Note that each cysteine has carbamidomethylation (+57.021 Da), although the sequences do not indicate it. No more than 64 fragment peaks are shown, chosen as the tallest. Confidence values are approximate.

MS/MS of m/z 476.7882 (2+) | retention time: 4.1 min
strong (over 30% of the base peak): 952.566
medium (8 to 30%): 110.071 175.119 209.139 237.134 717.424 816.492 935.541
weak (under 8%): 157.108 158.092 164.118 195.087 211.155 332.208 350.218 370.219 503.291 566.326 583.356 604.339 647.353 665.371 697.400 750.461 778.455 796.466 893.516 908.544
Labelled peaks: [(175.119, "y1 +R"), (583.356, "y5"), (697.400, "y6 +N"), (796.466, "y7 +V"), (370.219, "b3 +RVN"), (665.371, "b6 +PPT"), (778.455, "b7 +L"), (157.108, "y1-H2O"), (158.092, "y1-NH3"), (566.326, "y5-NH3"), (750.461, "a7"), (952.566, "prec")]
Potential peptides:
1. RVNPPTLR [probable]
Modified residues: none
Formula: C41H73N15O11
Calculated mass: 951.5614 Da
Mass error: +0.5 ppm
Explained intensity: 54%
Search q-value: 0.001
Precursor neutral mass: 951.562 Da
Residues the ladder does not order: P4-T6
Probable second peptide in the scan: HVITLSQR, 2+, precursor 477.28. Ions: b2 237.134, b3 350.218, y4 503.291, y5 604.339, y6 717.424, y7 816.492

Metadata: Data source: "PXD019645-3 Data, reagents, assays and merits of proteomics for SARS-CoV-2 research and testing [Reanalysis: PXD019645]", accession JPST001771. Sample conditions: material: cells. Protease for the digest: trypsin. Spectra from Orbitrap Fusion Lumos.